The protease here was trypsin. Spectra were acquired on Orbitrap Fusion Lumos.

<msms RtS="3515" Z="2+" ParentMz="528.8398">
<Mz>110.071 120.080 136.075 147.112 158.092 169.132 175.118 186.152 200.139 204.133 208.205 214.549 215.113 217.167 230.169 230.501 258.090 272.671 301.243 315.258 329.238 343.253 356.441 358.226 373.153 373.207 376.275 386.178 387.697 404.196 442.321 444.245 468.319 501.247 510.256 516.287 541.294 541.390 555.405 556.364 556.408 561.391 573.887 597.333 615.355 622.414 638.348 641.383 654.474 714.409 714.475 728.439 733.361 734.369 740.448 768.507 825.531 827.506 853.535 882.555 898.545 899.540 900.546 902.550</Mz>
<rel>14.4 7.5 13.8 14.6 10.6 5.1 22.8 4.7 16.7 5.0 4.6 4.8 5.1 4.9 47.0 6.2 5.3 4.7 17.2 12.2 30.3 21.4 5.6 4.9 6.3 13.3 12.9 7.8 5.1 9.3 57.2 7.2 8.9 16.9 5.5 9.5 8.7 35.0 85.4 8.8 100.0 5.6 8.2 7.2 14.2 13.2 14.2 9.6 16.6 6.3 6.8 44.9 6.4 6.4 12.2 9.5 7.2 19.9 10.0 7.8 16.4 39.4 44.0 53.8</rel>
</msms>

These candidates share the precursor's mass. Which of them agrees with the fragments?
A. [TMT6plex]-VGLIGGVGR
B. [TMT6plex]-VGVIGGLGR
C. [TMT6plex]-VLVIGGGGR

C, sequence [TMT6plex]-VLVIGGGGR.

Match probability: 99%
Matched peaks: 158.092 is y1-NH3, 175.118 is y1, 215.113 is y2-NH3, 230.169 is cleaved tag, 301.243 is a1, 329.238 is b1, 386.178 is y5-NH3, 442.321 is b2, 516.287 is y6, 541.390 is b3, 615.355 is y7, 654.474 is b4, 728.439 is y8, 825.531 is b7, 882.555 is b8